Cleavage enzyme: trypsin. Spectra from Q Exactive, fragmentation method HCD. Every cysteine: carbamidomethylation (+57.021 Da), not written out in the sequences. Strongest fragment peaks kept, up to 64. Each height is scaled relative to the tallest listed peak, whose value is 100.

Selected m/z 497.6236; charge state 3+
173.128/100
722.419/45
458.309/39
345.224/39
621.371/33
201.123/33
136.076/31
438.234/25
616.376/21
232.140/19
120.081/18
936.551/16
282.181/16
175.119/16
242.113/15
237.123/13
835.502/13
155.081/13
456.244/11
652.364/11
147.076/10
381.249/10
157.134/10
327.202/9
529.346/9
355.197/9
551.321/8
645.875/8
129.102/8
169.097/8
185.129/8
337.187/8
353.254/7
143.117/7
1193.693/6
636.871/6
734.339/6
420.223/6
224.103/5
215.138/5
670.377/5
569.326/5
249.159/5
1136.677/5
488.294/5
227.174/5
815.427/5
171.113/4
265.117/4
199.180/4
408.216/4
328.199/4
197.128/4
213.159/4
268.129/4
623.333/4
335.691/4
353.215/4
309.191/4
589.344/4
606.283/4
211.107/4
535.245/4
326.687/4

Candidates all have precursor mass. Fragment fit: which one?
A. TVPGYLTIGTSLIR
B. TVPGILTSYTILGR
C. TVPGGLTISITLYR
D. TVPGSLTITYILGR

The answer is D, TVPGSLTITYILGR. The counts of b and y ions that match are 6 for A, 10 for B, 6 for C and 12 for D.

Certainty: 99%
Matched peaks: 136.076 (imm. Y); 143.117 (int(LG-CO)); 155.081 (int(PG)); 171.113 (int(LG)); 173.128 (a2); 175.119 (y1); 197.128 (int(VP)); 199.180 (int(IL-CO)); 201.123 (b2); 215.138 (int(LT)); 224.103 (int(PGS-H2O)); 227.174 (int(IL)); 232.140 (y2); 237.123 (int(TY-CO)); 242.113 (int(PGS)); 265.117 (int(TY)); 327.202 (a4); 328.199 (y3-NH3); 337.187 (b4-H2O); 345.224 (y3); 355.197 (b4); 456.244 (int(PGSLT)); 458.309 (y4); 569.326 (int(PGSLTI)); 621.371 (y5); 636.871 (y12-H2O 2+); 645.875 (y12 2+); 722.419 (y6); 835.502 (y7); 936.551 (y8); 1193.693 (y11)